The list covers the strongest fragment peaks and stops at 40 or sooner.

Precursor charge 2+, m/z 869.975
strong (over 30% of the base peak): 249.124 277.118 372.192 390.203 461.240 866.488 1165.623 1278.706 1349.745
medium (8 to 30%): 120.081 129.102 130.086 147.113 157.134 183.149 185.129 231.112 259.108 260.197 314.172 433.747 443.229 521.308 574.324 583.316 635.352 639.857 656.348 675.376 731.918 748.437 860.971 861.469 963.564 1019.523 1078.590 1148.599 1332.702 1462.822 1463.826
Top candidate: EFLALSDSKLNNFLK, near certain
Modifications: none | Cleavages seen: 11 of 14 | Organism: Cellulophaga lytica | Observed mass: 1737.935 Da | Order not shown by the fragments: E1-F2, S8-K9, N12-F13
What each peak is: immonium F = 120.081, y1-H2O = 129.102, y1-NH3 = 130.086, y1 = 147.113, int LA-CO = 157.134, int LA = 185.129, a2 = 249.124, b2-H2O = 259.108, y2 = 260.197, b2 = 277.118, b3-H2O = 372.192, b3 = 390.203, b4-H2O = 443.229, b4 = 461.240, y4 = 521.308, b5 = 574.324, y10++ = 583.316, y5 = 635.352, y11++ = 639.857, y12++ = 675.376, y13++ = 731.918, y6 = 748.437, precursor-H2O++ = 860.971, precursor-H2O++ isotope = 861.469, y8 = 963.564, y9 = 1078.590, y10-NH3 = 1148.599, y10 = 1165.623, y11 = 1278.706, y12 = 1349.745, y13 = 1462.822, y13 isotope = 1463.826

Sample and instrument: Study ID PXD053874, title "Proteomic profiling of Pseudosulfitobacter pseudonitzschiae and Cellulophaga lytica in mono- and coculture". The study's record names Cellulophaga lytica and Pseudosulfitobacter pseudonitzschiae. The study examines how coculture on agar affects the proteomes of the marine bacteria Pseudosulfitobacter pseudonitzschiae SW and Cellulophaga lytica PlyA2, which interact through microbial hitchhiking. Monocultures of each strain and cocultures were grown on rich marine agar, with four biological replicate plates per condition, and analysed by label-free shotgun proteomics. The sample: material: cells from agar colonies; medium: RMAR agar (1.2% agar). The protease used was trypsin. The measurements used Orbitrap Exploris 480 as the mass spectrometer and HCD for fragmentation.